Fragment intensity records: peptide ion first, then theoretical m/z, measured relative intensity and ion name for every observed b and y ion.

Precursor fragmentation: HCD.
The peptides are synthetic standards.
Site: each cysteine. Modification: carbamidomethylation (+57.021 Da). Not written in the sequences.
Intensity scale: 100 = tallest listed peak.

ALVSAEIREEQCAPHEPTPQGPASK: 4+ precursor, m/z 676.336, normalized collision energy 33
147.1128 10 y1
185.1284 90 b2
234.1448 25 y2
284.1969 11 b3
305.1819 2 y3
342.6874 3 y7++
371.2289 3 b4
402.2347 19 y4
441.7376 1 y9++
459.2562 31 y5
574.7884 7 y11++
623.3148 25 y12++
658.8333 2 y13++
673.6498 2 y18+++
673.6582 2 b18+++
684.3675 48 y7
706.0091 2 b19+++
711.3445 11 y19+++
729.3563 1 b13++
738.8486 3 y14++
748.6953 2 b20+++
754.3587 26 y20+++
778.0377 20 y21+++
785.4152 7 y8
802.8779 2 y15++
807.0484 100 y22+++
840.0712 80 y23+++
867.3992 3 y16++
877.7659 2 y24+++
882.4680 84 y9
910.9334 1 b16++
931.9205 3 y17++
1009.9711 10 y18++
1011.5106 16 y10
1066.5131 1 y19++
1148.5695 8 y11
1210.0690 1 y22++
1245.6222 20 y12
1316.6593 1 y13

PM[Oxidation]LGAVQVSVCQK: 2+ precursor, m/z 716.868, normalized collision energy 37
147.1128 10 y1
245.0954 100 b2
275.1714 11 y2
358.1795 19 b3
415.2010 8 b4
435.2020 53 y3
486.2381 17 b5
534.2704 18 y4
585.3065 11 b6
621.3025 47 y5
713.3651 8 b7
720.3709 21 y6
848.4294 19 y7
947.4979 18 y8
1018.5350 6 y9
1075.5564 24 y10
1188.6405 19 y11

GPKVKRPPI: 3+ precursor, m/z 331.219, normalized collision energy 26
132.1019 12 y1
155.0815 25 b2
229.1547 38 y2
255.6736 3 b5++
283.1765 19 b3
305.7054 5 y5++
326.2074 54 y3
333.7241 61 b6++
355.2396 26 y6++
382.2449 84 b4
382.2505 84 b7++
419.2871 100 y7++
430.7769 29 b8++
467.8135 53 y8++
482.3085 46 y4
510.3398 3 b5
610.4035 50 y5
666.4410 3 b6
709.4719 36 y6
837.5669 3 y7

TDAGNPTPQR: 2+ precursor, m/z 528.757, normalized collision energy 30
175.1190 4 y1
217.0819 30 b2
288.1190 11 b3
299.6690 7 y5++
345.1405 5 b4
400.2303 16 y3
459.1834 12 b5
501.2780 4 y4
598.3307 100 y5
712.3737 11 y6
769.3951 21 y7
840.4323 18 y8

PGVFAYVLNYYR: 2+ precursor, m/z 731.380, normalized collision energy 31
155.0815 100 b2
175.1190 14 y1
254.1499 96 b3
338.1823 6 y2
401.2183 23 b4
472.2554 25 b5
495.7558 1 y7++
501.2456 7 y3
615.2885 20 y4
635.3188 14 b6
728.3726 36 y5
734.3872 6 b7
827.4410 39 y6
847.4713 2 b8
990.5043 61 y7
1061.5415 53 y8
1208.6099 52 y9
1307.6783 9 y10
1364.6997 19 y11

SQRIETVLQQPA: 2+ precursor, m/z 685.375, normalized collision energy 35
187.1077 100 y2
216.0979 2 b2
315.1663 1 y3
358.1903 1 b6++
372.1990 6 b3
407.7245 2 b7++
464.2665 1 b8++
485.2831 2 b4
592.3251 1 b10++
614.3256 12 b5
640.8515 1 b11++
715.3734 15 b6
814.4418 38 b7
927.5258 28 b8
1055.5844 28 b9
1154.6528 1 y10
1183.6429 21 b10

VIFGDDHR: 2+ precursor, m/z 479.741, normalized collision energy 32
175.1190 13 y1
213.1598 21 b2
300.1302 3 y5++
312.1779 64 y2
373.6645 18 y6++
427.2048 8 y3
430.2065 4 y7++
542.2318 4 y4
599.2532 31 y5
746.3217 100 y6
859.4057 7 y7

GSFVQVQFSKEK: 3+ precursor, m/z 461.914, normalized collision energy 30
145.0608 39 b2
147.1128 25 y1
276.1554 16 y2
292.1292 15 b3
319.6790 4 y5++
383.7083 4 y6++
391.1976 4 b4
404.2504 14 y3
433.2425 20 y7++
491.2824 48 y4
497.2718 60 y8++
546.8060 100 y9++
620.3402 60 y10++
638.3508 82 y5
766.4094 64 y6
865.4778 91 y7
993.5364 32 y8